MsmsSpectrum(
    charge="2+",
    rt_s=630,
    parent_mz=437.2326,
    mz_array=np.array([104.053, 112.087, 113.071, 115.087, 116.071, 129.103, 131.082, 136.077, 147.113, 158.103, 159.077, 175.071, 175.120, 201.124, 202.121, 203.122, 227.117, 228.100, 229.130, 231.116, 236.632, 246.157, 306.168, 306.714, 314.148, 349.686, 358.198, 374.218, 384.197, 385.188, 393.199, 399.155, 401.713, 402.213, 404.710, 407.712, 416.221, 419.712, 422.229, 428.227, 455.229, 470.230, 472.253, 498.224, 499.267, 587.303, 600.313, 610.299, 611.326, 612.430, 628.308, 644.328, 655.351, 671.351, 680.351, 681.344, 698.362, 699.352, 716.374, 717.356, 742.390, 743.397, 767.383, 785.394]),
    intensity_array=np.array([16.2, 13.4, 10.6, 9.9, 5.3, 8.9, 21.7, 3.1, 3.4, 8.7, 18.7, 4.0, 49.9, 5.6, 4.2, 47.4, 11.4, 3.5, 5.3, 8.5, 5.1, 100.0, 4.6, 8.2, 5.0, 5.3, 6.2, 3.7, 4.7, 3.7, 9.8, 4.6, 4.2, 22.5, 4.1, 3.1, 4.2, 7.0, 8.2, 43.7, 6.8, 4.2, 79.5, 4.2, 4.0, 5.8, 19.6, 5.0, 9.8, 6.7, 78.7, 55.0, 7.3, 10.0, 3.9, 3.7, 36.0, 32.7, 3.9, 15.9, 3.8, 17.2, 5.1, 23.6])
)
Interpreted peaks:
246.157 → y2
472.253 → y4
628.308 → b6
175.120 → y1
428.227 → prec-H2O 2+
698.362 → y6-NH3
699.352 → b7
785.394 → y7-NH3
402.213 → b4
131.082 → a2
600.313 → a6
159.077 → b2
112.087 → immonium R-NH3
671.351 → a7
393.199 → y7-NH3 2+
611.326 → y5-NH3
455.229 → y4-NH3
358.198 → y6 2+
229.130 → y2-NH3
349.686 → y6-NH3 2+
236.632 → y4 2+
610.299 → b6-H2O
384.197 → b4-H2O
306.168 → y5-NH3 2+
401.713 → y7 2+
175.071 → internal SS
499.267 → b5
374.218 → a4
385.188 → b4-NH3
228.100 → b3-H2O
Sequences that fit: {"ASSRPEAR": "99%"}
Monoisotopic mass: 872.4464 Da
Matched intensity: 66%
Backbone bonds with an ion: 6 of 7
Neutral mass: 872.451 Da
Specificity: one end was not made by the enzyme
Order taken from the database: S3-R4

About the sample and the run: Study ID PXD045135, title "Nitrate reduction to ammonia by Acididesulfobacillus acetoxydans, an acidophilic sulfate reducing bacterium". Sample from Acididesulfobacillus acetoxydans. The sample: strain: DSM 29876; material: cells; medium: anoxic basal medium with glycerol and yeast extract; time: mid-exponential phase; treatment: nitrate as electron acceptor (20 mM nitrate). Protein cleavage by trypsin. Instrument used: Orbitrap Exploris 480. Fragmentation used: HCD.